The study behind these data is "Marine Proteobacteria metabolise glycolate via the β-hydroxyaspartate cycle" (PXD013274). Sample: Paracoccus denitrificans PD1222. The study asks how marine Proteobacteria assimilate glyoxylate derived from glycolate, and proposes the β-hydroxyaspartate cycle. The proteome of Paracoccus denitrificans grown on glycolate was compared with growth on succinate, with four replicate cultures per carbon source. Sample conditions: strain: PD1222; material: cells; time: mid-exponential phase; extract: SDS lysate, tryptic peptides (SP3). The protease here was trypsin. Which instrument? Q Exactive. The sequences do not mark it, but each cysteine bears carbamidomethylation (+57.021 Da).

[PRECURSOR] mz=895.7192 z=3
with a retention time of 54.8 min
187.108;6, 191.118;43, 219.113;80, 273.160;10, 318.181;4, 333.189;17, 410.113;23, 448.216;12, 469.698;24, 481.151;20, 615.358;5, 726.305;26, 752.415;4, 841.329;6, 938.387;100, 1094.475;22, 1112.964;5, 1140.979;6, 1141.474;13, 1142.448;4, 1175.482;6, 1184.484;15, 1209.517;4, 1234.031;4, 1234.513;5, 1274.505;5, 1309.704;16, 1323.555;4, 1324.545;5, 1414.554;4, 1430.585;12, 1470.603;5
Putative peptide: FAVSGSNQATDHFNDGVPDYDDASR (99%)
Modified residues: none
Theoretical neutral mass: 2684.1375 Da
Precursor error: -0.6 ppm
Cleavages seen: 12 of 24
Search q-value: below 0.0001
Species: Paracoccus denitrificans
Order not fixed by the main ion series: F1-A2, G5-H12, G16-V17, Y20-D21, A23-R25
Assigned peaks:
mz,ion
187.108,internal VS
191.118,a(2)
219.113,b(2)
318.181,b(3)
333.189,y(3)
448.216,y(4)
469.698,y(8)++
726.305,y(6)
841.329,y(7)
938.387,y(8)
1094.475,y(10)
1140.979,y(21)++
1141.474,y(21)++ iso1
1175.482,y(22)-H2O++
1184.484,y(22)++
1209.517,y(11)
1234.031,y(23)++
1323.555,y(12)
1470.603,y(13)